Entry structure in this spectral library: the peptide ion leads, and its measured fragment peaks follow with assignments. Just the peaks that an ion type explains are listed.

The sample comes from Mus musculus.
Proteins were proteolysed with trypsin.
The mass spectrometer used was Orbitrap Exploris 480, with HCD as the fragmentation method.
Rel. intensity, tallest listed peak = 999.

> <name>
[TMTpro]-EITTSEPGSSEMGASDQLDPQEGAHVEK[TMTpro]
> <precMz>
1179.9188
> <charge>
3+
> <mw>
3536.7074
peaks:
226.121 94 internal PQ
242.115 46 internal PGS
305.217 75 whole tag
331.128 58 internal SDQ
355.164 106 internal PQE
406.266 48 a(1)
408.752 118 y(4)++
434.260 287 b(1)
451.324 212 y(1)
458.192 88 internal PGSSE
519.351 58 a(2)
528.298 73 y(7)-H2O++
537.304 88 y(7)++
547.346 276 b(2)
580.367 481 y(2)
592.821 81 y(8)-NH3++
620.283 113 internal PQEGAH
640.855 75 y(9)-H2O++
648.394 182 b(3)
649.860 995 y(9)++
679.436 393 y(3)
707.375 93 y(10)++
731.433 74 b(4)-H2O
749.443 247 b(4)
808.482 72 a(5)
816.498 350 y(4)
818.466 51 b(5)-H2O
836.475 192 b(5)
887.535 87 y(5)
928.978 52 y(14)++
937.523 118 a(6)
944.558 259 y(6)
947.509 237 b(6)-H2O
965.520 999 b(6)
1055.588 69 y(7)-H2O
1073.600 150 y(7)
1119.591 87 b(8)
1184.634 79 y(8)-NH3
1206.626 50 b(9)
1280.703 74 y(9)-H2O
1293.659 49 b(10)
1298.714 656 y(9)
1413.740 170 y(10)
1422.700 115 b(11)
1526.829 64 y(11)
Probability correct: 99%

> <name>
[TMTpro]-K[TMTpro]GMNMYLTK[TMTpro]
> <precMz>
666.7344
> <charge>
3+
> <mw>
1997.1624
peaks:
136.077 402 Imm-Y
305.217 576 whole tag
451.324 999 y(1)
463.296 177 b(3)++
520.320 389 b(4)++
552.372 537 y(2)
585.840 298 b(5)++
828.521 243 y(4)
1261.676 137 y(8)
Probability correct: 99%